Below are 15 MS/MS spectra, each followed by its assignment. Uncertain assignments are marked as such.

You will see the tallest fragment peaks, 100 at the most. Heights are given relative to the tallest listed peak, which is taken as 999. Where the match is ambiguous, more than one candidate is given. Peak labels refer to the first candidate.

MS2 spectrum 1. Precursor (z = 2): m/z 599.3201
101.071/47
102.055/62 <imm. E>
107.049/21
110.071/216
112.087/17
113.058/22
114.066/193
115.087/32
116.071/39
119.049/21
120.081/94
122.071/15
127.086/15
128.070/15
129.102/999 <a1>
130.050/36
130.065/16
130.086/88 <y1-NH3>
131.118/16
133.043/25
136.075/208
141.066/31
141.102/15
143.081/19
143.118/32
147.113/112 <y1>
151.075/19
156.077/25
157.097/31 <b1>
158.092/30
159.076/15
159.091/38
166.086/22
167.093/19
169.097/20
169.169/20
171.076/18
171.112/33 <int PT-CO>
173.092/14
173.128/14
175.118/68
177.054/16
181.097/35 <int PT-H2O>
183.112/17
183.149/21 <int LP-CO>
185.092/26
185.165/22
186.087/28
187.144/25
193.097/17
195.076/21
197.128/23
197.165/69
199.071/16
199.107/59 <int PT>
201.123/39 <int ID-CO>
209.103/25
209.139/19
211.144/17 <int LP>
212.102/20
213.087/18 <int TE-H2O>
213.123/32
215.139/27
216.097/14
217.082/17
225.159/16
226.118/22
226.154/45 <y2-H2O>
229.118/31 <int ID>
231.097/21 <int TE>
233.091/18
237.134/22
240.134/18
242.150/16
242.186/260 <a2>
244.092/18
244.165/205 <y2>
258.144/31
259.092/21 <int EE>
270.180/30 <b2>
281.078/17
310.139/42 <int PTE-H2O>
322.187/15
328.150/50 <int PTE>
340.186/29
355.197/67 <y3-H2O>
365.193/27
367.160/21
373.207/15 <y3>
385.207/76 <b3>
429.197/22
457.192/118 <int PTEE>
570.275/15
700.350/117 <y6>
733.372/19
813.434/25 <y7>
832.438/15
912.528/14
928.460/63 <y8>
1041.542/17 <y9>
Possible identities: {"(cam)-VIDLPTEEPK": "probable"}
Modifications: carbamidomethylation on the N-terminus
Elemental formula: C53H88N12O19
Neutral mass: 1196.626 Da

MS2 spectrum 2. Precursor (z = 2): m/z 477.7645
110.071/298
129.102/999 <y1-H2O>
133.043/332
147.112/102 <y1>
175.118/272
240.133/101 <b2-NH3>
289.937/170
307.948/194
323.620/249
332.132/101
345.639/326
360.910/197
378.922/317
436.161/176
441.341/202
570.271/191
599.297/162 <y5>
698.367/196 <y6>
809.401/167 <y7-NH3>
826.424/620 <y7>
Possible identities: {"KQVLTSEK, carrying a sodium ion in place of a proton (+21.982 Da) at an undetermined site": "probable"}
Neutral mass: 953.514 Da

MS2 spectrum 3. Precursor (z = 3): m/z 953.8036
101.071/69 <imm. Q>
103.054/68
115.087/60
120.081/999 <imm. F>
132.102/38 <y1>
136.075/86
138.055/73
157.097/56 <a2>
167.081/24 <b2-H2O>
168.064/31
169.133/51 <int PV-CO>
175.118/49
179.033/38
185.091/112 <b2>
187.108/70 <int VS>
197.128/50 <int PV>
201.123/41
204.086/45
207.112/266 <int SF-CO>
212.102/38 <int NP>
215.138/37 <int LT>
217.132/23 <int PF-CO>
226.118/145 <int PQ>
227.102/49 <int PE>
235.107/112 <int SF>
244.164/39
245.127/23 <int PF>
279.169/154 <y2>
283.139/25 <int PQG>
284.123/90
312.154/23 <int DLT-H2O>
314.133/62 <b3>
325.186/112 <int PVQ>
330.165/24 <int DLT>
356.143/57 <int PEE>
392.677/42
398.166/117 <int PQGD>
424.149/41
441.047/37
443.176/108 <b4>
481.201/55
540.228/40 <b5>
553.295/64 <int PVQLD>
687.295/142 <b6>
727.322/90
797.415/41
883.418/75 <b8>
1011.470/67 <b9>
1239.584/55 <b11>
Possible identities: {"SPEEPFPVQLDLTTNPQGDTLDVSFL": "probable"}
Modifications: none
Elemental formula: C128H195N29O45
Neutral mass: 2858.389 Da

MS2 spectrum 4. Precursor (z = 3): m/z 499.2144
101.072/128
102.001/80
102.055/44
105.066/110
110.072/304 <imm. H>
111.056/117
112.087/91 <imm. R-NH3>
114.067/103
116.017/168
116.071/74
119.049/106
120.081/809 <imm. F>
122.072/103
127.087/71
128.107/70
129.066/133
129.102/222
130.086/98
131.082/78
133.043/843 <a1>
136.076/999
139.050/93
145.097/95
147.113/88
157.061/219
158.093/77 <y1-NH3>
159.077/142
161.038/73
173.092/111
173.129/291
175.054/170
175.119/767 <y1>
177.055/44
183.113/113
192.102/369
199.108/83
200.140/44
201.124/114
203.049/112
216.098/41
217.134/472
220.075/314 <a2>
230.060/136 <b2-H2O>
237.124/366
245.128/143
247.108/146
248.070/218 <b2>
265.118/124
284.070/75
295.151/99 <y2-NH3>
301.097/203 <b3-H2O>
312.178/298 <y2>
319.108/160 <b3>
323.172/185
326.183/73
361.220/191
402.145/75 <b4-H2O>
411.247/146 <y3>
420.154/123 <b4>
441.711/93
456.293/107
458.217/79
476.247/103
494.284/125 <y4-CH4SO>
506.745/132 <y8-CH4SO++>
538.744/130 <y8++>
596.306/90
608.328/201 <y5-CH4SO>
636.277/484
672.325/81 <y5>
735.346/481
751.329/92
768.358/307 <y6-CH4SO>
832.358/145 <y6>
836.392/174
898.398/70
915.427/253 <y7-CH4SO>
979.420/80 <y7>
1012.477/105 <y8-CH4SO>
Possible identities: {"C(cam)SATPFC(cam)NM(ox)VHR": "secure"}
Modifications: carbamidomethylation on C1, carbamidomethylation on C7 and oxidation on M9
Elemental formula: C60H94N20O19S3
Neutral mass: 1494.621 Da

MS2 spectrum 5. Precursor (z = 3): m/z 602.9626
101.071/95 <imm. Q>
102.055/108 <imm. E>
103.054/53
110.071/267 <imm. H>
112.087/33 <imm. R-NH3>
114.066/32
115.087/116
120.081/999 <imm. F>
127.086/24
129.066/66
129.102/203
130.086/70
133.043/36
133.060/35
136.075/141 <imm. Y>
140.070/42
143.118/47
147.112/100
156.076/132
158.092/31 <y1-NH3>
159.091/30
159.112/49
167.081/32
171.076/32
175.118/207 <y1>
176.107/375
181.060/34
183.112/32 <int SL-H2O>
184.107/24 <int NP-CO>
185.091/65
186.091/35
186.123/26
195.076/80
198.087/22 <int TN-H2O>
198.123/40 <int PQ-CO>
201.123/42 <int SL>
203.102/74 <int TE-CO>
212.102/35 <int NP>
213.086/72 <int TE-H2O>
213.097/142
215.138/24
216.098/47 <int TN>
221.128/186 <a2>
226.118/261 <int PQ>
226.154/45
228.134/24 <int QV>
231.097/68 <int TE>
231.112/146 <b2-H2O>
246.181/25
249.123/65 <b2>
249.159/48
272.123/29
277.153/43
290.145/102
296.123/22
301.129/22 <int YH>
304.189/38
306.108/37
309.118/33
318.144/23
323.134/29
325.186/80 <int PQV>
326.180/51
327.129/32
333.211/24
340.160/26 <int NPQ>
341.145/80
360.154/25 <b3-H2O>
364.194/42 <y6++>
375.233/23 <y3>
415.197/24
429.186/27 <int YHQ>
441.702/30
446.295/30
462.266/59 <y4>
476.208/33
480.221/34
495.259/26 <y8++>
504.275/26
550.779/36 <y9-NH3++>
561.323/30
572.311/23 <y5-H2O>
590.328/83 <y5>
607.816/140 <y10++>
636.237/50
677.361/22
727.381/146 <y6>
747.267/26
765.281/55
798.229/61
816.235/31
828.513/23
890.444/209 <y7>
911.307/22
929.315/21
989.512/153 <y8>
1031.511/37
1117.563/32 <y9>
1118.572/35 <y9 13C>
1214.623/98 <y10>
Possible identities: {"FTETNPQVYHQSSLR": "secure"}
Modifications: none
Elemental formula: C79H119N23O26
Neutral mass: 1805.866 Da

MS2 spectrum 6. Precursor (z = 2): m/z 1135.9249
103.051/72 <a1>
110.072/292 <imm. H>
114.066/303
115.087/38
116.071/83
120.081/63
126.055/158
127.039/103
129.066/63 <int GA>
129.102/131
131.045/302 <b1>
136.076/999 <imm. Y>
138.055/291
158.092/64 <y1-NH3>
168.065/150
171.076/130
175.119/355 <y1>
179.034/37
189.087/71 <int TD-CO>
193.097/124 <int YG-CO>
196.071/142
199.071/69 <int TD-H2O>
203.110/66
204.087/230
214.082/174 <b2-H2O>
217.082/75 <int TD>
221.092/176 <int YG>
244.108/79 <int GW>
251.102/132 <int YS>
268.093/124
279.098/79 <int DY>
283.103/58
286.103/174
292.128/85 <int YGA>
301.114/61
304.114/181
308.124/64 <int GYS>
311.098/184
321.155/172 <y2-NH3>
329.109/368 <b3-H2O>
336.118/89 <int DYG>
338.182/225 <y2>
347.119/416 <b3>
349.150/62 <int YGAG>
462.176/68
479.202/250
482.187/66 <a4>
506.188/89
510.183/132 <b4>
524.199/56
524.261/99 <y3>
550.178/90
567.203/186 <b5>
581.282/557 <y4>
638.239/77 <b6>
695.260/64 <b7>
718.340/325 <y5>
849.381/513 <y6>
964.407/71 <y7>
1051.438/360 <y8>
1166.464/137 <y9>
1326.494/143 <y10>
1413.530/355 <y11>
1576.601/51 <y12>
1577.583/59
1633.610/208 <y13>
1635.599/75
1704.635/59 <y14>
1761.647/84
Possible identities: {"(carb)-STDYGAGYSC(cam)DSDMHGWYR": "probable"}
Modifications: carbamylation on the N-terminus and carbamidomethylation on C10
Elemental formula: C95H127N27O35S2
Neutral mass: 2269.835 Da

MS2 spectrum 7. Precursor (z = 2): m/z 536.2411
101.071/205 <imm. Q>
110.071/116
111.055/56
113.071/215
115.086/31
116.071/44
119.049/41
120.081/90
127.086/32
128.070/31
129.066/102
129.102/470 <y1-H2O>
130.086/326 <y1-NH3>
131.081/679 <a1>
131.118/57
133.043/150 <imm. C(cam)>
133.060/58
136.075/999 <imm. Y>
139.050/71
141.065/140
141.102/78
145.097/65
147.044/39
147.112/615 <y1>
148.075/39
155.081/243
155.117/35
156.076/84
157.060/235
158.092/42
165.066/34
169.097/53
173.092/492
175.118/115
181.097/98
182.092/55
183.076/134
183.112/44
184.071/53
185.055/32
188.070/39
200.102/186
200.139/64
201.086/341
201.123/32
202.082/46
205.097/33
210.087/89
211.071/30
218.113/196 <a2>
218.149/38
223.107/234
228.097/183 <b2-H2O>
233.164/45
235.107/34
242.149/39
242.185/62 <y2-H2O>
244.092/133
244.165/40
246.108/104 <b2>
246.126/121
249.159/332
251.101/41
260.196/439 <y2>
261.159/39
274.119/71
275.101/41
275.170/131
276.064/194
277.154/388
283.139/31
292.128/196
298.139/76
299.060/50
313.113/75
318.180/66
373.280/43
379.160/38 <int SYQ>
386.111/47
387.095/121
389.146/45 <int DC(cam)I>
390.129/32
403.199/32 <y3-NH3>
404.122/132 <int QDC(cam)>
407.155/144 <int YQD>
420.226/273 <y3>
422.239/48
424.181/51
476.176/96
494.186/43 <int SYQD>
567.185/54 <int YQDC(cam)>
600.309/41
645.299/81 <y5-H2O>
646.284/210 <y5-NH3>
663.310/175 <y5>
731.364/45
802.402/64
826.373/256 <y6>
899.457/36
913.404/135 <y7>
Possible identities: {"(cam)-TSYQDC(cam)IK": "probable"}
Modifications: carbamidomethylation on the N-terminus and carbamidomethylation on C6
Elemental formula: C44H70N12O17S
Neutral mass: 1070.468 Da

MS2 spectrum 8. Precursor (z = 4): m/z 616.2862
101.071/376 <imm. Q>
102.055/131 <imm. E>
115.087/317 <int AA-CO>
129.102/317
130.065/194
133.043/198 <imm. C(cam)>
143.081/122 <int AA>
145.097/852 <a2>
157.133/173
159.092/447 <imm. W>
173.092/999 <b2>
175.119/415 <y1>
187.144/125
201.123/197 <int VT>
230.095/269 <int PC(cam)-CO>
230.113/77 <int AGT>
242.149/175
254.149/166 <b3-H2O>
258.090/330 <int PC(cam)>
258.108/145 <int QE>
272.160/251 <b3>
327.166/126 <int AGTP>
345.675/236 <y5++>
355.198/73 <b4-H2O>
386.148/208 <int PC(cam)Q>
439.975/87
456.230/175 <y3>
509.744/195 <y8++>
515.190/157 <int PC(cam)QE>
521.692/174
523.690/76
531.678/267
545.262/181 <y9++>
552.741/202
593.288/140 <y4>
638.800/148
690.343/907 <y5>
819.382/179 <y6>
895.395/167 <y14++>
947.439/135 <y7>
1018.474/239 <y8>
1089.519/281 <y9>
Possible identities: {"TAVTAAGTPC(cam)QEWAAQEPHSH(cam)R": "favoured", "TAVTAAGTPC(cam)QEWAAQEPH(cam)SHR": "outside chance"}
Same sequence; the site is what is uncertain.
Neutral mass: 2461.116 Da

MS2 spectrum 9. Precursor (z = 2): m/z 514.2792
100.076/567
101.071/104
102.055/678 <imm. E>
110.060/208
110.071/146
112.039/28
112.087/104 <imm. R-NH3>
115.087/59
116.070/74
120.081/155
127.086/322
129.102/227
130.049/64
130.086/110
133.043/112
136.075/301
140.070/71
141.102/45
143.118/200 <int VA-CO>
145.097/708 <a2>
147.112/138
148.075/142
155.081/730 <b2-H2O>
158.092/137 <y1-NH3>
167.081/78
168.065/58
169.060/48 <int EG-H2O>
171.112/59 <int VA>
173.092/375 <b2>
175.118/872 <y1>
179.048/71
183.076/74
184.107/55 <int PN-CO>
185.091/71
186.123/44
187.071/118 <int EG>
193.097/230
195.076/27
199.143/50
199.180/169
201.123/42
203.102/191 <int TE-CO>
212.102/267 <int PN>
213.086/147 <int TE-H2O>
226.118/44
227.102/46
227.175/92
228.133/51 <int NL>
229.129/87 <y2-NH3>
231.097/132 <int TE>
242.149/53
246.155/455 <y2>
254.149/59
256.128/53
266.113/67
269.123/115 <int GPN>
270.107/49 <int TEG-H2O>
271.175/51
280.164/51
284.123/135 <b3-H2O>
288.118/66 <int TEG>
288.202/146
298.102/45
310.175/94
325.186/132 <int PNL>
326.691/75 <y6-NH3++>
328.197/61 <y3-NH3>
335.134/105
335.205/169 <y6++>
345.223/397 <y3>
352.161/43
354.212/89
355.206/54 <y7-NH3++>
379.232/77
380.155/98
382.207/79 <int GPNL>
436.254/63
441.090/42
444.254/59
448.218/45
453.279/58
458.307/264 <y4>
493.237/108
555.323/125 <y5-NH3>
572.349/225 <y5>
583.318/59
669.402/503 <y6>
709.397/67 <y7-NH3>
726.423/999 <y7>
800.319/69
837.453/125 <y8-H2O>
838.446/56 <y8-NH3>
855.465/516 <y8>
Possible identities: {"ATEGPNLVAR": "secure"}
Modifications: none
Elemental formula: C43H74N14O15
Neutral mass: 1026.544 Da

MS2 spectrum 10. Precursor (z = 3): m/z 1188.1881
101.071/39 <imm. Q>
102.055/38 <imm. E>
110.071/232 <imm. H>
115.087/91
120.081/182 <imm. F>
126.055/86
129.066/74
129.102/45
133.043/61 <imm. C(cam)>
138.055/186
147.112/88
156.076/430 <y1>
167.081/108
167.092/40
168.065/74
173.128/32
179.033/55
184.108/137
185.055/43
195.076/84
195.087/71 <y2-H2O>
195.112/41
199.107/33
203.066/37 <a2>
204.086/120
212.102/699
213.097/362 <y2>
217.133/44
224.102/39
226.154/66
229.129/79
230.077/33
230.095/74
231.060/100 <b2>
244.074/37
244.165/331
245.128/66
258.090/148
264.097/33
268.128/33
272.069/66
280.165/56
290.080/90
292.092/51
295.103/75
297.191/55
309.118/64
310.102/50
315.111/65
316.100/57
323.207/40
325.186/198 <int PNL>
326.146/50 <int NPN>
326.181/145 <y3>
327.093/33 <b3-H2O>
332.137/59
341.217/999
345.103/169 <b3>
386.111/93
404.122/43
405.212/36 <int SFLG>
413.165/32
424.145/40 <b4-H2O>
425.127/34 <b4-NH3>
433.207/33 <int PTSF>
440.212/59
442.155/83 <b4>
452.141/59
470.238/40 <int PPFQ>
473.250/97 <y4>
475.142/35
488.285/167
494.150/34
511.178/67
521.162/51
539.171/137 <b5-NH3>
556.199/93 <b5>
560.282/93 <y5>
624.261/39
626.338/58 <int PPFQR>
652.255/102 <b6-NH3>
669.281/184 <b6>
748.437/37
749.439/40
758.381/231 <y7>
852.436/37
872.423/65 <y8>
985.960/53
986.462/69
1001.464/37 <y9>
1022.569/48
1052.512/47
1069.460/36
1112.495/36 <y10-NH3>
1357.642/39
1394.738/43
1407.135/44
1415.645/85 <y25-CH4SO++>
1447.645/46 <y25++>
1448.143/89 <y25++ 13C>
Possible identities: {"DDNPNLPPFQRPEAEAM(ox)C(cam)TSFQENPTSFLGH": "probable"}
Modifications: oxidation on M17 and carbamidomethylation on C18
Elemental formula: C153H224N42O53S2
Neutral mass: 3561.542 Da

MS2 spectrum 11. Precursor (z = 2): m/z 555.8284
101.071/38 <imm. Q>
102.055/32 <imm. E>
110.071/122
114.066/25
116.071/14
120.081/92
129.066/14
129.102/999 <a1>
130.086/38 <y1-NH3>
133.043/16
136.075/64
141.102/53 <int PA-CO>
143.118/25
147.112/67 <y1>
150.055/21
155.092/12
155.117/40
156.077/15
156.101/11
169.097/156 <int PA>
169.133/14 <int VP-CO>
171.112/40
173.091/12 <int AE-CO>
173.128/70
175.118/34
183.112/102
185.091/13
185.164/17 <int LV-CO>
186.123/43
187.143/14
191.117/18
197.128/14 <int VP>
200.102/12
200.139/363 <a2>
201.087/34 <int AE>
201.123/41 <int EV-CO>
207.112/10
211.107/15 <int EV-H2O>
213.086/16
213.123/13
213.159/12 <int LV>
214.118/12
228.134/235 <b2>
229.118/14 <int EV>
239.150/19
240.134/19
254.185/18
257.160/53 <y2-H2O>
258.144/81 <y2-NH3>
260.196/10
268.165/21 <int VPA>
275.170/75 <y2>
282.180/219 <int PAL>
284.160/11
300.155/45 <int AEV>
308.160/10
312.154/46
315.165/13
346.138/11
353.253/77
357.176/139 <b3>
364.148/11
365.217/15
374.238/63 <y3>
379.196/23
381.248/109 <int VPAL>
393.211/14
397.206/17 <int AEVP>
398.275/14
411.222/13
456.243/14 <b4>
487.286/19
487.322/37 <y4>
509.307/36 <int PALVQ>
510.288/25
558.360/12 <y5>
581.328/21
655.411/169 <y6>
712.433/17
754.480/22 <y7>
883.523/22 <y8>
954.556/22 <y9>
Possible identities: {"(cam)-VAEVPALVQK": "probable"}
Modifications: carbamidomethylation on the N-terminus
Elemental formula: C50H87N13O15
Neutral mass: 1109.642 Da

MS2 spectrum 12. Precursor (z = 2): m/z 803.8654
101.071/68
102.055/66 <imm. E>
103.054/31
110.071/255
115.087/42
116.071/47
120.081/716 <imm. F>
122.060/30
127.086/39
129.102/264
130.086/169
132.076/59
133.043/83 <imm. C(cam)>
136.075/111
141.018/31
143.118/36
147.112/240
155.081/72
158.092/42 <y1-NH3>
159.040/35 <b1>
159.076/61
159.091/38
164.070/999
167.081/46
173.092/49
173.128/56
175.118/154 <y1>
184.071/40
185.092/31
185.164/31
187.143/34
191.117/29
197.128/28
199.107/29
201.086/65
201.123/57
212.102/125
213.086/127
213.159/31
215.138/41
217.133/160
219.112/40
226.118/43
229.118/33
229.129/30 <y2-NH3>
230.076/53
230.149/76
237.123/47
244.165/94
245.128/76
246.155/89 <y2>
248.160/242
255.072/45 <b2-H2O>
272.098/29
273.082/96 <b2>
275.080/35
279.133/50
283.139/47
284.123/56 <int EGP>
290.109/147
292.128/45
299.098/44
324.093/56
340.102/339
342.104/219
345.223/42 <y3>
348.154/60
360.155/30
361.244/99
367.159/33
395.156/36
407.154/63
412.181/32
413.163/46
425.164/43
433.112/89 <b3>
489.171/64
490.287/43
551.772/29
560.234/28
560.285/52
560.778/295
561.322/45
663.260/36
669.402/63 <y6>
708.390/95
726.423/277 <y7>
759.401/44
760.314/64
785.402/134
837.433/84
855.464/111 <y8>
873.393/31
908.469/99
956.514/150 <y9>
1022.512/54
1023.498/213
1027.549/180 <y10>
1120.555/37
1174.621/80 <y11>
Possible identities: {"(carb)-DNC(cam)FATEGPNLVAR": "probable"}
Modifications: carbamylation on the N-terminus and carbamidomethylation on C3
Elemental formula: C66H103N21O24S
Neutral mass: 1605.716 Da

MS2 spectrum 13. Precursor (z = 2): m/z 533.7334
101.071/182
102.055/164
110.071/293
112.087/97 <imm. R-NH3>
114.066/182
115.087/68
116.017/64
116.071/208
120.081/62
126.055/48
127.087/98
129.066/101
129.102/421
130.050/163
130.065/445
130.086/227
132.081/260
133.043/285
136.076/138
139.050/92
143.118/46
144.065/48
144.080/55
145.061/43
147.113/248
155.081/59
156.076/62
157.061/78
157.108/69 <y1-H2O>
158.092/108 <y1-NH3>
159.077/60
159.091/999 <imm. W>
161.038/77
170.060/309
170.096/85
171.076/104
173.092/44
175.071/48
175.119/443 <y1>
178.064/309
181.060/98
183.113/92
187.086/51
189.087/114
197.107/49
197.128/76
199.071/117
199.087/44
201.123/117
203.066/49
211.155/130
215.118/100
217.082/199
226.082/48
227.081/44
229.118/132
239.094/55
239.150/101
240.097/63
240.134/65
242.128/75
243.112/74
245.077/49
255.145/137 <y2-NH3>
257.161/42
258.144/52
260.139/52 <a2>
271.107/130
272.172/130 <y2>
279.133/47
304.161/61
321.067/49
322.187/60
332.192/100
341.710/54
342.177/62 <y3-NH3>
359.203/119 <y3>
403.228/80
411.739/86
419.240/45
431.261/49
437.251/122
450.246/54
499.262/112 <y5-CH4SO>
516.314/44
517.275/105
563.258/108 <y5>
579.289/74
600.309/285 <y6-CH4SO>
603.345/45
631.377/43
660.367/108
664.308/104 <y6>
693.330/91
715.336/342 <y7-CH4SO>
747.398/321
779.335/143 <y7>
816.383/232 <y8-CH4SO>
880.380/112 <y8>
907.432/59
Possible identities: {"WTDTGM(ox)SPR": "secure"}
Modifications: oxidation on M6
Elemental formula: C44H67N13O16S
Neutral mass: 1065.452 Da

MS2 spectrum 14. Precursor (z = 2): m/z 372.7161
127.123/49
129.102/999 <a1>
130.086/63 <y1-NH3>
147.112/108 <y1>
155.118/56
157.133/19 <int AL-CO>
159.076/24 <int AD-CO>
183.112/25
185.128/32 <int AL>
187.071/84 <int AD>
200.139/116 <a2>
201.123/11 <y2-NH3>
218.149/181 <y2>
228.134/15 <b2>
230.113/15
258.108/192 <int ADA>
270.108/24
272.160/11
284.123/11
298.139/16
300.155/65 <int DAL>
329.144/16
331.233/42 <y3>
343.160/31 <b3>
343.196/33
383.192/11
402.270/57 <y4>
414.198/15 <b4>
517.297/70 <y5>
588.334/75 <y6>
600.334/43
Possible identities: {"(cam)-VADALAK": "probable"}
Modifications: carbamidomethylation on the N-terminus
Elemental formula: C32H57N9O11
Neutral mass: 743.418 Da

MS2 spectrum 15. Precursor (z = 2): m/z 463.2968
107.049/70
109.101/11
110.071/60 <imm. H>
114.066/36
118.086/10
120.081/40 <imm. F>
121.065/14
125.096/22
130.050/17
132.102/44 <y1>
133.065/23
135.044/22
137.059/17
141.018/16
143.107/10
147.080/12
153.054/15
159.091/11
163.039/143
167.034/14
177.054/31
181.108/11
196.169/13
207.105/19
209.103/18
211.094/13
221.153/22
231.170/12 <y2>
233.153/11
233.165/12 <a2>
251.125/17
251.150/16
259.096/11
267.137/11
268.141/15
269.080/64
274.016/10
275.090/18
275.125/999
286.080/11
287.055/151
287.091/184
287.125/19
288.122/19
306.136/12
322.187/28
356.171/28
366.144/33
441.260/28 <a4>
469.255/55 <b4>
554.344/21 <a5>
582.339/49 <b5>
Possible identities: {"IFAHLIVL": "favoured"}
Neutral mass: 924.579 Da

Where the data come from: Species of origin: Rattus norvegicus. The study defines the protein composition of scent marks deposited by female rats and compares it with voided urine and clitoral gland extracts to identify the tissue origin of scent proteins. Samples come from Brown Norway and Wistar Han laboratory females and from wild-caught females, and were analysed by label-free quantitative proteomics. Protein digestion was performed with trypsin.